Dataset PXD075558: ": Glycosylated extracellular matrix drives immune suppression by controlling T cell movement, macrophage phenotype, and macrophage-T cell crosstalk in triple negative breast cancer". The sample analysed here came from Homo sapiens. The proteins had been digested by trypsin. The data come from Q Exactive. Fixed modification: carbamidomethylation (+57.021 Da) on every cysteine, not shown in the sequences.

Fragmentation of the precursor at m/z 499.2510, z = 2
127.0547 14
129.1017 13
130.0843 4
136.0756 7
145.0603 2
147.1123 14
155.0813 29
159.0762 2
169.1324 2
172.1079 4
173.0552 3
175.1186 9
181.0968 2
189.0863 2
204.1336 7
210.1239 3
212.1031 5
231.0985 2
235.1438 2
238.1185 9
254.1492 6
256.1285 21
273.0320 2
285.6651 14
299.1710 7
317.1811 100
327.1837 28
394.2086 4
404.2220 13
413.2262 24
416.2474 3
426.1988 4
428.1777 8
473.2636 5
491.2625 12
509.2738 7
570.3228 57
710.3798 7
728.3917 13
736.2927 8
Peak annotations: 147.1123 = y1 +K, 204.1336 = y2 +G, 317.1811 = y3 +P(ox), 416.2474 = y4 +V, 570.3228 = y6 +PG, 285.6651 = y6^2+, 728.3917 = y8 +GT, 413.2262 = y9^2+ +P, 173.0552 = b2 +GD, 428.1777 = b5 +PGT, 129.1017 = y1-18, 130.0843 = y1-17, 299.1710 = y3-18, 327.1837 = y7-18^2+, 710.3798 = y8-18, 404.2220 = y9-18^2+, 145.0603 = a2, 155.0813 = PG internal, 159.0762 = GT internal, 238.1185 = PGT-18 internal, 254.1492 = PGV internal, 256.1285 = PGT internal, 509.2738 = PGTPGV internal
Leading candidate: GDPGTPGVP(ox)GK 0.90
Modifications: oxidation on P9; Formula: C42H68N12O16; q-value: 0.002; Species: Homo sapiens; Observed mass: 996.487 Da; Order not shown by the fragments: G1-D2, G4-T5, P6-G7